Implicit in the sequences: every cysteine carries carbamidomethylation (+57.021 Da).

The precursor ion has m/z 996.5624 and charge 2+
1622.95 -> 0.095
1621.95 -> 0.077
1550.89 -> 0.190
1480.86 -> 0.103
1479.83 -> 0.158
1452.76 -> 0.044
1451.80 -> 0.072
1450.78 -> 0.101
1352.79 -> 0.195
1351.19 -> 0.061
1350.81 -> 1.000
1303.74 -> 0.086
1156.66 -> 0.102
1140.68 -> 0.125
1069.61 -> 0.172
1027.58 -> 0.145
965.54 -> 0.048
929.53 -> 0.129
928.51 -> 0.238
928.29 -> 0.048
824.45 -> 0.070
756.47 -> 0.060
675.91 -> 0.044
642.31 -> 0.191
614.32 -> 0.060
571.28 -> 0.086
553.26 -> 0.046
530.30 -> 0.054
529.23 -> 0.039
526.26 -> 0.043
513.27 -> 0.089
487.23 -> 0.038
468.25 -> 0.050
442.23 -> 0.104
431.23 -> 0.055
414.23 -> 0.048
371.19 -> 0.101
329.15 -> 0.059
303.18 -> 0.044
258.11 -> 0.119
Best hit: GAELAAEPILVGDLLVQGAR
Estimated probability: 99%
Molecular formula: C88H150N24O28 | Monoisotopic mass: 1991.1051 Da | Mass error: +2.6 ppm | Bond coverage: 12 of 19 | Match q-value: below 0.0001 | Neutral mass: 1991.110 Da
Assigned peaks: 258.11 [b3], 303.18 [y3], 371.19 [b4], 414.23 [a5], 431.23 [y4], 442.23 [b5], 513.27 [b6], 530.30 [y5], 614.32 [a7], 642.31 [b7], 675.91 [y13^2], 756.47 [y7], 928.51 [y9], 965.54 [b10], 1027.58 [y10], 1140.68 [y11], 1350.81 [y13], 1479.83 [y14], 1550.89 [y15], 1621.95 [y16], 1622.95 [y16+i]

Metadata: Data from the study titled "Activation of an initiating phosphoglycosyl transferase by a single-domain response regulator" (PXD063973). The sample originates from Myxococcus xanthus DK 1622. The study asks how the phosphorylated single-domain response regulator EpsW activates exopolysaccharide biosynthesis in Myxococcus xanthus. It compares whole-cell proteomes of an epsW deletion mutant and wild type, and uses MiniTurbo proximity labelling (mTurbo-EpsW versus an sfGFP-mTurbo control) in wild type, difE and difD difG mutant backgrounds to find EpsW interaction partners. Recorded for this sample: strain: DK1622 background; material: cells. Proteins were subjected to digestion with trypsin. How were the spectra acquired? On Orbitrap Exploris 480, using HCD.